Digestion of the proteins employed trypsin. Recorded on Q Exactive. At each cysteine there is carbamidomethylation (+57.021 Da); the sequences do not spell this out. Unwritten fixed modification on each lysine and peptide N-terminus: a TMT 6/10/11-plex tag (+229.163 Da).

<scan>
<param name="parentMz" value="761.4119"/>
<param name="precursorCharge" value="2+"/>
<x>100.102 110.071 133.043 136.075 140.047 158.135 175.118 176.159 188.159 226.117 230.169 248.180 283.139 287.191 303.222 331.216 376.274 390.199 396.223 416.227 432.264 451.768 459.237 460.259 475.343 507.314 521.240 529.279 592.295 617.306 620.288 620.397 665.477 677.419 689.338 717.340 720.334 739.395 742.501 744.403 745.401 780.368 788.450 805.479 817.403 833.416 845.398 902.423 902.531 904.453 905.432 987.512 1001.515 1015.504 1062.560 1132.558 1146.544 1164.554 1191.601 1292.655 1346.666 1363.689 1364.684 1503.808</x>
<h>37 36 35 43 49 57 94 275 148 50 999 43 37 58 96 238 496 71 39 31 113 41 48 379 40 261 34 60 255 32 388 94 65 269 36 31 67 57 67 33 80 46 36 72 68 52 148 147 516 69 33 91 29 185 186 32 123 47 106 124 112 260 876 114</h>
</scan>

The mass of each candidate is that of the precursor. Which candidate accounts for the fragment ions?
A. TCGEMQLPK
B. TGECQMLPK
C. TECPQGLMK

The peptide is TECPQGLMK (C). Matching b and y ions: 4 for A, 4 for B and 17 for C.

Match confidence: 99%
Peak identities: 133.043 imm. C(cam); 226.117 PQ internal; 230.169 intact tag; 283.139 PQG internal; 303.222 a1; 331.216 b1; 376.274 y1; 396.223 PQGL internal; 432.264 a2; 451.768 y6++; 460.259 b2; 507.314 y2; 592.295 a3; 620.288 b3; 620.397 y3; 677.419 y4; 717.340 b4; 788.450 y5-NH3; 805.479 y5; 817.403 a5; 845.398 b5; 902.423 b6; 902.531 y6; 987.512 a7; 1015.504 b7; 1062.560 y7; 1146.544 b8; 1191.601 y8